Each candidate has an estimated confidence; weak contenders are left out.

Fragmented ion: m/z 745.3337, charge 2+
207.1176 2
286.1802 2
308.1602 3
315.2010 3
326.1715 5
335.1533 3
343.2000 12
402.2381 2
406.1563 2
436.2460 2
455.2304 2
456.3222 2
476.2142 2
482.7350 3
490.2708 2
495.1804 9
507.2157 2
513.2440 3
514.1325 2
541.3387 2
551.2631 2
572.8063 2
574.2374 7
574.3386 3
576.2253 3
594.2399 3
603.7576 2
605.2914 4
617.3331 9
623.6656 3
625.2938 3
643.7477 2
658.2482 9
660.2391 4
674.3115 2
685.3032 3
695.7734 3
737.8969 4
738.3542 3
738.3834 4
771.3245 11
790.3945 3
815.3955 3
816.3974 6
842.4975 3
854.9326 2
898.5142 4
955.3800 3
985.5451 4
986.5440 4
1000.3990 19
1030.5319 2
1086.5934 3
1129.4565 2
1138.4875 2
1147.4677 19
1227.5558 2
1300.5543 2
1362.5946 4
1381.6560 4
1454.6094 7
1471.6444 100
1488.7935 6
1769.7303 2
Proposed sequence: QK[hydroxyisobutyryl]FDNLYC[Carbamidomethyl]C[Carbamidomethyl]R, 0.90
PTMs: hydroxyisobutyrylation on K2, carbamidomethylation on C8 and carbamidomethylation on C9
Calculated mass: 1488.6490 Da
Intensity explained: 31%
Backbone bonds with an ion: 7 of 9
Precursor neutral mass: 1488.653 Da
Order not shown by the fragments: Q1-K2, C9-R10
Ions assigned: {"a2": 315.2010, "b2-17": 326.1715, "y2": 335.1533, "b2": 343.2000, "b3": 490.2708, "y3": 495.1804, "y8^2+": 574.2374, "b4": 605.2914, "y4": 658.2482, "y5": 771.3245, "b6-17": 815.3955, "y7": 1000.3990, "y8-18": 1129.4565, "b8-17": 1138.4875, "y8": 1147.4677}

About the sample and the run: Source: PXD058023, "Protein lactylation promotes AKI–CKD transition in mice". The biological material was derived from Mus musculus. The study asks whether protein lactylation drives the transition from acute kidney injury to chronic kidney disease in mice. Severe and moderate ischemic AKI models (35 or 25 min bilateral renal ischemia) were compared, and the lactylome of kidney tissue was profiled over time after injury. Sample details: material: kidney. Protease: trypsin. Instrument = timsTOF Pro. Fragments with a clear isotope pattern were recalculated as singly charged ions.